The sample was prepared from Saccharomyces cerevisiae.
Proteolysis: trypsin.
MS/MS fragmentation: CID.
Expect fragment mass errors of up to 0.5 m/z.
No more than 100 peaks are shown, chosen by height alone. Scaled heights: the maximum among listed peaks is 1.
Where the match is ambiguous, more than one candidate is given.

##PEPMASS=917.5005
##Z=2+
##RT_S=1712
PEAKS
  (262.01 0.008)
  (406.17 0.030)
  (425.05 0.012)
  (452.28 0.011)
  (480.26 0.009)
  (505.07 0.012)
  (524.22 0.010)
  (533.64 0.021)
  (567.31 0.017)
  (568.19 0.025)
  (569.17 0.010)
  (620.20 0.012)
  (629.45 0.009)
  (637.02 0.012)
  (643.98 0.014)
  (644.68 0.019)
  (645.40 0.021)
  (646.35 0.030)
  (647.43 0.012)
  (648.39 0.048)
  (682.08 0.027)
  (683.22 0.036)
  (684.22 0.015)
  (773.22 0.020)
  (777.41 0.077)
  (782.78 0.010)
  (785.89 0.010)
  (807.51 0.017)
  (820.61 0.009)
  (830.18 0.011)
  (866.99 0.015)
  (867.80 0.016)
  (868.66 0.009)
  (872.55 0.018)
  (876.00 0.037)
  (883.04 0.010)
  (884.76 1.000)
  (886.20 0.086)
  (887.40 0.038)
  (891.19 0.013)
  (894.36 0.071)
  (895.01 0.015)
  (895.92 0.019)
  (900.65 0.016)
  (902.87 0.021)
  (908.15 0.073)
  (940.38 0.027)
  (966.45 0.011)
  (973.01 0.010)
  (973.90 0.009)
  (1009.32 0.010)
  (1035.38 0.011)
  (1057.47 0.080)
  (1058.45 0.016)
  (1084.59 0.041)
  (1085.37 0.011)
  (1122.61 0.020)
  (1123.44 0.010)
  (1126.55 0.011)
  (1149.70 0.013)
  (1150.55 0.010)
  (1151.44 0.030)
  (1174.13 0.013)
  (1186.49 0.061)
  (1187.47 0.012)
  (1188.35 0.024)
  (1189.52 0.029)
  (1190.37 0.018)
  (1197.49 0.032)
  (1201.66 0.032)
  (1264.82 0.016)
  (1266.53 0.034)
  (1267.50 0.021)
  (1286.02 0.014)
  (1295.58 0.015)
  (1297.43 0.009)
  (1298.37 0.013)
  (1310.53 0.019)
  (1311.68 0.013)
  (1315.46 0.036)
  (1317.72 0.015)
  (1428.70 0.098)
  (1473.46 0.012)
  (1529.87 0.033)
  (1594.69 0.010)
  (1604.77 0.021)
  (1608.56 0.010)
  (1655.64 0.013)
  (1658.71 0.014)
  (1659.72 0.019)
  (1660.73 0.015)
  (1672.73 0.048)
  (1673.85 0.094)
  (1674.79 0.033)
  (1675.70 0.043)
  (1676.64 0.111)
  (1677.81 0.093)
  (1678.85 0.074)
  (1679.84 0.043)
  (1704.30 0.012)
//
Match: [+304.2054]-TLEEYSGIIYVSR
Estimated confidence: confident, 99%
PTMs: an iTRAQ 8-plex tag on the N-terminus
Chemical formula: C76[13C]7H132N19[15N]O26
Explained intensity: 18%
Bonds covered: 7 of 12
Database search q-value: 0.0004
Organism: Saccharomyces cerevisiae
Stretches of unproven order: S6-G7, I9-R13
What each peak is: b(1) at 406.17; b(3) at 648.39; b(4) at 777.41; y(8) at 894.36; b(5) at 940.38; y(9) at 1057.47; y(9) M+1 at 1058.45; b(7) at 1084.59; y(10) at 1186.49; y(10) M+1 at 1187.47; b(8) at 1197.49; y(11) at 1315.46; y(12) at 1428.70